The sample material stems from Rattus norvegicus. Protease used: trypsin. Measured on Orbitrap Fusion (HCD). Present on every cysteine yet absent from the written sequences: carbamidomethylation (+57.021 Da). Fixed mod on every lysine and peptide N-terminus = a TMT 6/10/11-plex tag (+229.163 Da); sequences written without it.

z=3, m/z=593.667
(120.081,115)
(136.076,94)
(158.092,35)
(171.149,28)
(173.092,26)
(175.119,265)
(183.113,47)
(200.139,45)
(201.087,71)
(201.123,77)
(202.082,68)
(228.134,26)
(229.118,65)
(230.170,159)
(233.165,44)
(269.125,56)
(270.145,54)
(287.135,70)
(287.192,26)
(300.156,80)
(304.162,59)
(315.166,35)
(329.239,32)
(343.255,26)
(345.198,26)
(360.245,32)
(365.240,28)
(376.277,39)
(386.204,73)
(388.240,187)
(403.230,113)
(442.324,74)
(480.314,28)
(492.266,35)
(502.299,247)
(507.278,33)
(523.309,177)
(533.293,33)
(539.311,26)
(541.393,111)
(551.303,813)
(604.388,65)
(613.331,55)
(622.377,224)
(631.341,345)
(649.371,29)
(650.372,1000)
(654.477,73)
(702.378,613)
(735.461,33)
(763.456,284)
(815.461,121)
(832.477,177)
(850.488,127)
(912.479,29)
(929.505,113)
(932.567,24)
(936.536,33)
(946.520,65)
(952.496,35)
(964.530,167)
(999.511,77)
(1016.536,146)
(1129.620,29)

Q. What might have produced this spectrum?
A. GTYVLSNLAEVVER
ID confidence: 0.99

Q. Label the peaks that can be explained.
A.
  136.076 immonium Y
  158.092 y1-NH3+
  173.092 int AE-CO
  175.119 y1+
  183.113 int LS-H2O
  200.139 int NL-CO
  201.087 int AE
  201.123 int LS
  202.082 int SN
  228.134 int NL
  229.118 int EV
  230.170 whole tag
  287.135 y2-NH3+
  287.192 b1+
  300.156 int AEV
  304.162 y2+
  315.166 int LSN
  360.245 a2+
  386.204 y3-NH3+
  388.240 b2+
  403.230 y3+
  502.299 y4+
  523.309 a3+
  533.293 b3-H2O+
  551.303 b3+
  613.331 y5-H2O+
  622.377 a4+
  631.341 y5+
  650.372 b4+
  702.378 y6+
  735.461 a5+
  763.456 b5+
  815.461 y7+
  832.477 b6-H2O+
  850.488 b6+
  912.479 y8-NH3+
  929.505 y8+
  936.536 a7+
  946.520 b7-H2O+
  964.530 b7+
  999.511 y9-NH3+
  1016.536 y9+
  1129.620 y10+

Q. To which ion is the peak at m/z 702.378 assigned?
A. m/z 702.378 is due to y6+, that is, the last 6 residues (AEVVER), charge 1+.

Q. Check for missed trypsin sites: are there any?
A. No, none.

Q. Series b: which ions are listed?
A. b1, b2, b3, b4, b5, b6 and b7.